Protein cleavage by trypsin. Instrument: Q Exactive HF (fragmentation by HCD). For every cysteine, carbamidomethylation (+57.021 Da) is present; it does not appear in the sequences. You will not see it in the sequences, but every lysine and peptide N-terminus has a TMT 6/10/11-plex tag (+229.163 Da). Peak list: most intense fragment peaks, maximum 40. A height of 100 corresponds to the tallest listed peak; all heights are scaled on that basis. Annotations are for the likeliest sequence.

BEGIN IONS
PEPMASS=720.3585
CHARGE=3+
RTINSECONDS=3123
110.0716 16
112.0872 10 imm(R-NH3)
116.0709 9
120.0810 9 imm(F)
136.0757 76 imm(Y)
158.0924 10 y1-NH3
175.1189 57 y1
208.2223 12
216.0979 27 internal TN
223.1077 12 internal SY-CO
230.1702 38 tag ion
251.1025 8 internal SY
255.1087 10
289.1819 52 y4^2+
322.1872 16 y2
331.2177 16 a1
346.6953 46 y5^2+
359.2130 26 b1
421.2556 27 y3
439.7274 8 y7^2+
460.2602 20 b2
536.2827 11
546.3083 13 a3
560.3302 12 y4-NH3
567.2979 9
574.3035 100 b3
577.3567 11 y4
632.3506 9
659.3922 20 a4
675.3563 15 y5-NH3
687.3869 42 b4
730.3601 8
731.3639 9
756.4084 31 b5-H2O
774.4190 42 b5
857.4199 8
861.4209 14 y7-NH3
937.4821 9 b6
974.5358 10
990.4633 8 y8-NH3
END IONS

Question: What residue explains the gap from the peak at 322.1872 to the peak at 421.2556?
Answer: Here the gap is 99.0684, a match for valine (V) with its residue mass of 99.0684.

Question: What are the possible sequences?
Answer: ETNISYSQEADDRVFR - 99%

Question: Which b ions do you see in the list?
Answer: b1, b2, b3, b4, b5 and b6.